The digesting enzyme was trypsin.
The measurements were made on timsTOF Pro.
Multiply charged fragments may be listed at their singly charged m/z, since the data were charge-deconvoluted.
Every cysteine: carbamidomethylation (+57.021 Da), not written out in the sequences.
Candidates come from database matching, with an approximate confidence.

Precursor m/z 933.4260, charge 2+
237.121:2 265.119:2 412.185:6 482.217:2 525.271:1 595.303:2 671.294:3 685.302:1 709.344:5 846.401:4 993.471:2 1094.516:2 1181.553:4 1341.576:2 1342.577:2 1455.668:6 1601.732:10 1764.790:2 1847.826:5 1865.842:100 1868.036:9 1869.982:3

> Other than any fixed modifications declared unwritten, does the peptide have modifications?
No.

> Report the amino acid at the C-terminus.
Arginine, written R.

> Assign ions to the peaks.
y3 +FCR at 482.217, y4 +L at 595.303, y5 +N at 709.344, y6 +H at 846.401, y7 +F at 993.471, y8 +T at 1094.516, y9 +S at 1181.553, y10 +C at 1341.576, y10++ at 671.294, y12 +FL at 1601.732, y13 +Y at 1764.790, b2 +TY at 265.119, b3 +F at 412.185, b4 +L at 525.271, b5 +C at 685.302, a2 at 237.121, parent at 1865.842, y10 13C at 1342.577

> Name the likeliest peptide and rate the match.
TYFLCSTFHNLFCR - firm, 99%

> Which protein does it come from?
F-box only protein 15 (Fbxo15, Q9QZN0), residues 293 to 306.

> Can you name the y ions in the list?
y3, y4, y5, y6, y7, y8, y9, y10, y12 and y13.

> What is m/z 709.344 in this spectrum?
Ion: y5. m/z: 709.344. Corresponds to the last 5 residues (NLFCR), charge 1+.